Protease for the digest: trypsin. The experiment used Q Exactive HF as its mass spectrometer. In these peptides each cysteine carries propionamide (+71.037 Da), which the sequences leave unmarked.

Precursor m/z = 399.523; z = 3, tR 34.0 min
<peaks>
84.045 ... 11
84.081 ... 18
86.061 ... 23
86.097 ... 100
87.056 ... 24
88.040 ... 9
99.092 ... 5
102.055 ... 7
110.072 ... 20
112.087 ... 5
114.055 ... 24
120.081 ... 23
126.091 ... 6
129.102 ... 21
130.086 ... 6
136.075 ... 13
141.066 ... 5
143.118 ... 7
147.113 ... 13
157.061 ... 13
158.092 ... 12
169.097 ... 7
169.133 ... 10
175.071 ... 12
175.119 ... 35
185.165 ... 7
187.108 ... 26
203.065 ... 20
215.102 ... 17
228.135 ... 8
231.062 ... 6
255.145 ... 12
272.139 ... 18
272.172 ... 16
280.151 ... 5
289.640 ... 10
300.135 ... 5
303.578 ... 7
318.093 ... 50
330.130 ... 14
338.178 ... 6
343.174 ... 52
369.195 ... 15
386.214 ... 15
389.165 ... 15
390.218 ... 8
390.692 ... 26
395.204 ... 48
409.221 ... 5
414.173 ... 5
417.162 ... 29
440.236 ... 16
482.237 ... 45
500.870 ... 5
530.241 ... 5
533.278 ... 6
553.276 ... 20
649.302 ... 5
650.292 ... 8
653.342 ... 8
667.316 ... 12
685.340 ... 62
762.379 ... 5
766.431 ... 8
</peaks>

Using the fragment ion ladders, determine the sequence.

The precursor's neutral mass is 1195.547 Da, given m/z 399.523 and charge 3+.

From the C-terminus, the y series, with water plus one proton (19.018) as its origin:
y1 175.119: +156.101 = R
y2 338.178: +163.059 = Y
y3 395.204: +57.026 = G
y4 482.237: +87.033 = S
y5 553.276: +71.039 = A
y6 667.316: +114.040 = N
Spacing between the final y ion and MH+: 529.24 = unidentified residues

b series | from N-terminus | start H+ (1.007):
b2 203.065: +202.058 = maybe A + M, or D + S; order not shown
b3 318.093: +115.028 = D
b4 417.162: +99.069 = V
b5 530.241: +113.079 = L/I

What the steps support is (202.058 Da)DVLNASGYR; they leave the rest open. L stands for leucine or isoleucine, which have the same mass.

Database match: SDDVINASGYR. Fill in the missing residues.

202.058 Da is SD, whose residues add up to 202.059.
The peptide's calculated mass is 1195.547 Da.

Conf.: 99%
Peak assignments:
86.10  immonium L/I
87.06  immonium N
88.04  immonium D
112.09  immonium R-NH3
136.08  immonium Y
158.09  y1-NH3
175.07  a2
175.12  y1
187.11  int(DV-CO)
203.07  b2
215.10  int(DV)
228.14  int(IN)
231.06  int(DD)
318.09  b3
330.13  int(DDV)
338.18  y2
389.17  a4
395.20  y3
417.16  b4
440.24  y8^2+
482.24  y4
530.24  b5
553.28  y5
649.30  y6-H2O
650.29  y6-NH3
667.32  y6
762.38  y7-H2O